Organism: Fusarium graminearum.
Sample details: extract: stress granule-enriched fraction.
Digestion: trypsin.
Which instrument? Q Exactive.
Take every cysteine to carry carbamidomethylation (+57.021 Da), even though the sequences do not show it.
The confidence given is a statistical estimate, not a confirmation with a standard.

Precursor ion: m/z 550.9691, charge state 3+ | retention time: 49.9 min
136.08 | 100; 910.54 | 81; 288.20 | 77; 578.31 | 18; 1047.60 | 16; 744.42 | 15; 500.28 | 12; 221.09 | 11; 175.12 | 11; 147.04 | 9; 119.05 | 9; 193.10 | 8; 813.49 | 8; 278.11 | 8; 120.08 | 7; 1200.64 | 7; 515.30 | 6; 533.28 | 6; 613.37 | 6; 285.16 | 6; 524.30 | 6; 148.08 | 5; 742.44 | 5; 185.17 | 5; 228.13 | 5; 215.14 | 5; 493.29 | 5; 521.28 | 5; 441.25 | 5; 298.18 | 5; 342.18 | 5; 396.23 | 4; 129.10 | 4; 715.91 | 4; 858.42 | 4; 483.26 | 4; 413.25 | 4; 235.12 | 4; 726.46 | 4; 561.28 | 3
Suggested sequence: YGGLNVHPSLLPDLR, 99%
Modifications: none | Calculated mass: 1649.8889 Da | Matched intensity: 78% | Bond coverage: 11 of 14 | Source protein: methionyl-tRNA formyltransferase (FUG_LOCUS35152, A0A2H3FFU9) | Residues: 137-151
Explained peaks: 175.12 (y1+); 288.20 (y2+); 500.28 (y4+); 613.37 (y5+); 726.46 (y6+); 813.49 (y7+); 910.54 (y8+); 1047.60 (y9+); 524.30 (y9++); 715.91 (y13++); 744.42 (y14++); 221.09 (b2+); 278.11 (b3+); 483.26 (y4-NH3+); 515.30 (y9-H2O++); 193.10 (a2+); 228.13 (int LN); 235.12 (int HP); 285.16 (int GLN); 298.18 (int PSL); 342.18 (int GGLN); 136.08 (immonium Y)